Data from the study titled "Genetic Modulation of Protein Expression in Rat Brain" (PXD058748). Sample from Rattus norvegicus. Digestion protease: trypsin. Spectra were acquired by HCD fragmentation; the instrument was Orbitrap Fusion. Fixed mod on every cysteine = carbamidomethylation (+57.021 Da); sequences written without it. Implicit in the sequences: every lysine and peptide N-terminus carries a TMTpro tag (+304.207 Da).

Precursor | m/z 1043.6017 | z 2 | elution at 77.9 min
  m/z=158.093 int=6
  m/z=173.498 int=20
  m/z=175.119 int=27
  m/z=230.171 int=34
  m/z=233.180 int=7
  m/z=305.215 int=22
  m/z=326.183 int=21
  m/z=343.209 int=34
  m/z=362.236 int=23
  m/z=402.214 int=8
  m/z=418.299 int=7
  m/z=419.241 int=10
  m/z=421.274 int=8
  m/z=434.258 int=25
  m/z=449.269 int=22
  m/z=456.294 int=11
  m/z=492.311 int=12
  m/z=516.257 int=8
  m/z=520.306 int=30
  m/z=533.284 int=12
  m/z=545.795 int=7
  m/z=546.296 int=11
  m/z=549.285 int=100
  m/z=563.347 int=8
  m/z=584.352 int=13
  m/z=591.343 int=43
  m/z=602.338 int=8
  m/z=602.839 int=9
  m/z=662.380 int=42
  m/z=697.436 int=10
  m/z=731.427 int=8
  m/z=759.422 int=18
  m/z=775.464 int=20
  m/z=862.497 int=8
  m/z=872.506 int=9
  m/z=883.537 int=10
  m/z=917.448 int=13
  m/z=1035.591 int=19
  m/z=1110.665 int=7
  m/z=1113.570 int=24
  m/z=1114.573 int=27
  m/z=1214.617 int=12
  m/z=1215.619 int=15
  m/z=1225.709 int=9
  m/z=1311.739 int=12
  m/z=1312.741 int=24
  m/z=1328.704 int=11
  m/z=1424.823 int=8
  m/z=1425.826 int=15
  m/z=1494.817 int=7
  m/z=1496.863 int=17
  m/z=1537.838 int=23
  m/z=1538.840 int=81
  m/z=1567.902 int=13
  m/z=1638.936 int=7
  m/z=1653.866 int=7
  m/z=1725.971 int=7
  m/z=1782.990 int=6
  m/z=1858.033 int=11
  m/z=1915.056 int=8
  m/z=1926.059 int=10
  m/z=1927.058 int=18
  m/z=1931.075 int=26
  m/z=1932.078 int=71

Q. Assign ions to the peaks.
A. y1 +R 175.119, y3 +PA 343.209, y4 +L 456.294, y5 +Q 584.352, y6 +L 697.436, y8 +SV 883.537, y10 +NL 1110.665, y12 +SN 1311.739, y13 +L 1424.823, b1 +G 362.236, b2 +S 449.269, b3 +A 520.306, b4 +A 591.343, b5 +A 662.380, b6 +L 775.464, b7 +S 862.497, y1-NH3 158.093, y3-NH3 326.183, b15-H2O 1725.971, a2 421.274, a3 492.311, a4 563.347, intact tag 305.215

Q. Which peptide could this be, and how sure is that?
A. GSAAALSNNLSVLQLPAR
Confidence: 99%

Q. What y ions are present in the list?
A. y1, y3, y4, y5, y6, y8, y10, y12 and y13.

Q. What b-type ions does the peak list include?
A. b1, b2, b3, b4, b5, b6 and b7.

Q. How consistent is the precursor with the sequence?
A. A theoretical m/z of 1043.6006 puts the error at +1.0 ppm.